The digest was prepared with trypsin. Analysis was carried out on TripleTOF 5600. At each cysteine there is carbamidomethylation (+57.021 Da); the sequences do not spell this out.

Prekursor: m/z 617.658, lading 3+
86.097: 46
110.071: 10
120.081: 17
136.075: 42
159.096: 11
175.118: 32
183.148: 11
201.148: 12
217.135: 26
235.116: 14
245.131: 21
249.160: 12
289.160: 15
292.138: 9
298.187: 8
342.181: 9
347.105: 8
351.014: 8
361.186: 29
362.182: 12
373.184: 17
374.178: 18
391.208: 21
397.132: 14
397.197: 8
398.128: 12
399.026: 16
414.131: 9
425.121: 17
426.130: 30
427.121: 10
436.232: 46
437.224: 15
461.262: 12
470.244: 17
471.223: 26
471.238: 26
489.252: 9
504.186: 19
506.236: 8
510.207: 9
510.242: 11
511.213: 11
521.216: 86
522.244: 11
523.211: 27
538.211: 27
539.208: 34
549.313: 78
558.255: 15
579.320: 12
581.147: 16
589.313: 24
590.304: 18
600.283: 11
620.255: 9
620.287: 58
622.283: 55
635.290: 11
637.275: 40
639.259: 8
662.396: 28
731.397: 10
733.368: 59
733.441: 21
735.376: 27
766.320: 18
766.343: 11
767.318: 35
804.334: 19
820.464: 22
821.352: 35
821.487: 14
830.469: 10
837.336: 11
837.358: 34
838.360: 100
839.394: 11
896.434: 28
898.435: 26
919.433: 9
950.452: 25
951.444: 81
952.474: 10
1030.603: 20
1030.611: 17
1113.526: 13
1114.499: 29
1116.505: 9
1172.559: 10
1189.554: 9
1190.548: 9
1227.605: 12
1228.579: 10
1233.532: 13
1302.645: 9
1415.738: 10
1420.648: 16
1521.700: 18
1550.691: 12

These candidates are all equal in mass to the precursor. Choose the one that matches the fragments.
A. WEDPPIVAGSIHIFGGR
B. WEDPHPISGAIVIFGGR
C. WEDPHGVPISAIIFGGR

C, sequence WEDPHGVPISAIIFGGR. The b and y ions that match come to 6 for A, 7 for B and 12 for C.

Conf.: 0.99
Peak identities: 549.313 -> y5, 86.097 -> immonium L/I, 436.232 -> y4, 821.352 -> b7, 175.118 -> y1, 662.396 -> y6, 820.464 -> y8, 733.441 -> y7, 1030.603 -> y10, 120.081 -> immonium F, 289.160 -> y3, 110.071 -> immonium H, 1415.738 -> b13, 1190.548 -> b11 13C, 1302.645 -> b12, 510.207 -> b4-H2O, 1189.554 -> b11